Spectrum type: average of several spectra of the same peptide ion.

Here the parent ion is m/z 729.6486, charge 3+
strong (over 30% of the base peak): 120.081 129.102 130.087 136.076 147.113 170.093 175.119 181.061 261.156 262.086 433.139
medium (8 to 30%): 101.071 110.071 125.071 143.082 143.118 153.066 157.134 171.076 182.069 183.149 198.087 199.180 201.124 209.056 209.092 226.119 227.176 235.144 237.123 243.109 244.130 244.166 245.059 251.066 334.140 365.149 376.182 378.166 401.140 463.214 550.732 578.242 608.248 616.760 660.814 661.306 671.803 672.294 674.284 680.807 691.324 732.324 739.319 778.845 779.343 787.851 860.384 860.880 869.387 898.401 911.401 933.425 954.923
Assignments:
147.113	y1 +K
261.156	y2 +N
376.182	y3 +D
463.214	y4 +S
578.242	y5 +D
691.324	y6 +I
933.425	y8 +NQ
787.851	y13²⁺
869.387	y14²⁺ +Y
262.086	b2 +NM(ox)
129.102	y1-H2O
130.087	y1-NH3
244.130	y2-NH3
778.845	y13-H2O²⁺
779.343	y13-NH3²⁺
860.384	y14-H2O²⁺
860.880	y14-NH3²⁺
911.401	y15-NH3²⁺
954.923	y16-NH3²⁺
198.087	b2-CH4SO
245.059	b2-NH3
433.139	b4-NH3
101.071	immonium Q
136.076	immonium Y
Sequence: NM(ox)STYVDYIINQIDSDNK + a potassium ion in place of a proton (+37.956 Da) (site open), confident, 99%
Species: Escherichia coli

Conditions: This sample is of Escherichia coli origin. The method of fragmentation was HCD.